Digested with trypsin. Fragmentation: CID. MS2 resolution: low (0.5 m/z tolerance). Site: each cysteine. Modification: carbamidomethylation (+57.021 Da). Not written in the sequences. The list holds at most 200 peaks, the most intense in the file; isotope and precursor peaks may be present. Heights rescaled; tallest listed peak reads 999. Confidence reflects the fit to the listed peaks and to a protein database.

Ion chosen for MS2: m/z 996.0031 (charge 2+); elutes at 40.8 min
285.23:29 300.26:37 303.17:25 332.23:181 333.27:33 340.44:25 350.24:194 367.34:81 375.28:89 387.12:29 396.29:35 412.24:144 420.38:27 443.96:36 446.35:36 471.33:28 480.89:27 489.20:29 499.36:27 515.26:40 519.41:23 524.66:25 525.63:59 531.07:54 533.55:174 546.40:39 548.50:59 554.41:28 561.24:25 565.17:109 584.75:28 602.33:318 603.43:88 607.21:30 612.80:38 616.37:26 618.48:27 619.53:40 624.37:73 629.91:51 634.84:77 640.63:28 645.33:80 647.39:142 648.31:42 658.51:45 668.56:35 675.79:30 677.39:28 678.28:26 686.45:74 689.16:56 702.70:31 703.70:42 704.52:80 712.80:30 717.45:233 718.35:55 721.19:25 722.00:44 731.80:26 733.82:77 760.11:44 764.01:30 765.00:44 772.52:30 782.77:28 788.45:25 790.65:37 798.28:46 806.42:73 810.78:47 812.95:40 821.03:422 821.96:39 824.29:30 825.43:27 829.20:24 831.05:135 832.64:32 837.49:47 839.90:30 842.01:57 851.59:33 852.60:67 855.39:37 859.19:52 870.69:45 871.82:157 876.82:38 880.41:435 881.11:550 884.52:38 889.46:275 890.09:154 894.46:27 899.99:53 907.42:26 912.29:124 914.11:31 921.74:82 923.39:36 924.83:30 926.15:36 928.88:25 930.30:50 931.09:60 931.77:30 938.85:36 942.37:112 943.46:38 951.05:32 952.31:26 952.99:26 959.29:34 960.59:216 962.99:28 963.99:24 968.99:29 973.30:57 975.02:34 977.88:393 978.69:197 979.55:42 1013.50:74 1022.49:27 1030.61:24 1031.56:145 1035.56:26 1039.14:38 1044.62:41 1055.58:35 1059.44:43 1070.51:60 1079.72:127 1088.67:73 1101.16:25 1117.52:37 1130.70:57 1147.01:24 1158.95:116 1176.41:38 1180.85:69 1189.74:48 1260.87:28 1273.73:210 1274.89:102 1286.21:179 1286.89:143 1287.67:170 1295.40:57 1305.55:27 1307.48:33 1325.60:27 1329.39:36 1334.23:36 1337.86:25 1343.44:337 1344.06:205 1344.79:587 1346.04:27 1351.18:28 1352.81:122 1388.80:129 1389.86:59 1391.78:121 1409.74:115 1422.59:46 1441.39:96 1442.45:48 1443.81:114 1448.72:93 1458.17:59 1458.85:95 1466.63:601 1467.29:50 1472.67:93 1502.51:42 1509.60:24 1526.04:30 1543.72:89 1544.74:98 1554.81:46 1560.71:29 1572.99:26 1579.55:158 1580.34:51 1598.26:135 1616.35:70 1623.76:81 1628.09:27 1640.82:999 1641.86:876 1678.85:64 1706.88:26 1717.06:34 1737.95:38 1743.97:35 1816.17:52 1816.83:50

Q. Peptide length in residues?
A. A total of 20 residues.

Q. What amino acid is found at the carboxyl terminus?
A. Arginine, i.e. R.

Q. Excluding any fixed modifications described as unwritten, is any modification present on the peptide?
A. Nope.

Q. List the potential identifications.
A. NVVVIGGGDTGTDCIGTSLR (secure)

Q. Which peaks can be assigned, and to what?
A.
285.23,a3
375.28,y3
412.24,b4
554.41,a6
565.17,b6-NH3
806.42,y7
831.05,y17-H2O 2+
880.41,y18-H2O 2+
889.46,y18 2+
894.46,b10-H2O
912.29,b10
1022.49,y9
1070.51,b12
1079.72,y10
1352.81,y13
1409.74,y14
1448.72,y15-H2O
1458.85,b15
1466.63,y15
1579.55,y16
1678.85,y17
1816.83,b19

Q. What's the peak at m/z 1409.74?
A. It is y14 at m/z 1409.74: the last 14 residues (GGDTGTDCIGTSLR), charge 1+.